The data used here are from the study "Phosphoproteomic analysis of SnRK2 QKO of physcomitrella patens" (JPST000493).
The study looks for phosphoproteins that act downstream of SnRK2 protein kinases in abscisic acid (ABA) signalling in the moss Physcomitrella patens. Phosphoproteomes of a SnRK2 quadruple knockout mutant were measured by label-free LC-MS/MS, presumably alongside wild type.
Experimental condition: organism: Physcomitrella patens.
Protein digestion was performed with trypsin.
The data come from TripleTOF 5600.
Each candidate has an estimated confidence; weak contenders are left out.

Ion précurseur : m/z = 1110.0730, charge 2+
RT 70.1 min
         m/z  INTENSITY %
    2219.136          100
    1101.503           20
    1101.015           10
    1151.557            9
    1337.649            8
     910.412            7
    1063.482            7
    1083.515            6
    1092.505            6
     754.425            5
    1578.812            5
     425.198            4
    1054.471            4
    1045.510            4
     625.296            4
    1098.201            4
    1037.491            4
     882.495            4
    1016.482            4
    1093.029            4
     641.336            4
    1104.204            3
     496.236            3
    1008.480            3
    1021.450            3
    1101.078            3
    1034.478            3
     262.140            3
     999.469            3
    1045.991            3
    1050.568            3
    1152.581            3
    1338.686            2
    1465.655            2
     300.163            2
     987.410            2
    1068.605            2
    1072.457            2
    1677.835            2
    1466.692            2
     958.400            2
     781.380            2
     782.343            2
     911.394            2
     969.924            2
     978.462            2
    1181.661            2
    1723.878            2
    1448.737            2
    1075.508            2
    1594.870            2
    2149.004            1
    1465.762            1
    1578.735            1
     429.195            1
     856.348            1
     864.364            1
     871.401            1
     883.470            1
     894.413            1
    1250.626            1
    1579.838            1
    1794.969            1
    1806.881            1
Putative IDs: {"IGELEVLQSVLQEGVEAYDK": "99%"}
Monoisotopic mass: 2218.1369 Da; Mass error: -2.5 ppm; Intensity explained: 55%; Bond coverage: 13 of 19; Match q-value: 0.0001
Ions assigned: 262.140: y2, 425.198: y3, 429.195: internal GELE, 496.236: y4, 754.425: b7, 781.380: y7, 882.495: b8, 910.412: y8, 1021.450: y9-17, 1050.568: b10-18, 1068.605: b10, 1101.078: precursor-18^2, 1151.557: y10, 1181.661: b11, 1250.626: y11, 1337.649: y12, 1578.812: y14, 1594.870: b15, 1723.878: b16, 1794.969: b17, 1806.881: y16, 2219.136: precursor